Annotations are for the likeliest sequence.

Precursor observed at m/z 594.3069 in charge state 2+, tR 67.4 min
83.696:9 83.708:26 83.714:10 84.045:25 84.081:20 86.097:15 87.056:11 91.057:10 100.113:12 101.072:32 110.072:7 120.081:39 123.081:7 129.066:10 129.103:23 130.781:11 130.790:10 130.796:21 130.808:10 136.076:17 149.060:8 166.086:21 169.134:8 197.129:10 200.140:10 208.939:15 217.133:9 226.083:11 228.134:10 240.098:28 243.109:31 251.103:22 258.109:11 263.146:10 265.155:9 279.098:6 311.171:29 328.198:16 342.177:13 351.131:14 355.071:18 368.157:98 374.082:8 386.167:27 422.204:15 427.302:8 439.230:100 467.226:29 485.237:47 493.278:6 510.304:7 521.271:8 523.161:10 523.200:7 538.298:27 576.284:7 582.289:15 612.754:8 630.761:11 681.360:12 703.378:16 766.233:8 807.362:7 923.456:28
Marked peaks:
m/z 84.045: imm(E-H2O)
m/z 87.056: imm(N)
m/z 101.072: imm(Q)
m/z 120.081: imm(F)
m/z 166.086: y1
m/z 240.098: b2-H2O
m/z 258.109: b2
m/z 265.155: y2
m/z 311.171: int PVN
m/z 342.177: int VNQ
m/z 368.157: b3-H2O
m/z 386.167: b3
m/z 439.230: int PVNQ
m/z 467.226: b4-H2O
m/z 485.237: b4
m/z 538.298: int PVNQV
m/z 582.289: b5
m/z 681.360: b6
m/z 703.378: y6
m/z 923.456: b8
Rank 1: EQQVPVNQVF (prob. 99%)
Formula: C53H82N14O17; Mass error: +0.8 ppm; Matched intensity: 54%; Precursor neutral mass: 1186.599 Da; Residues whose order the peaks leave open: E1-Q2, N7-Q8

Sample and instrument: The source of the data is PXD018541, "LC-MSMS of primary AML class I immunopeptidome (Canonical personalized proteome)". The biological material was derived from Homo sapiens. Sample conditions: material: leukemic blasts; clinical group: acute myeloid leukemia; extract: MHC class I peptides. These peptides were analyzed without prior protease digestion. MS/MS acquired on Q Exactive HF.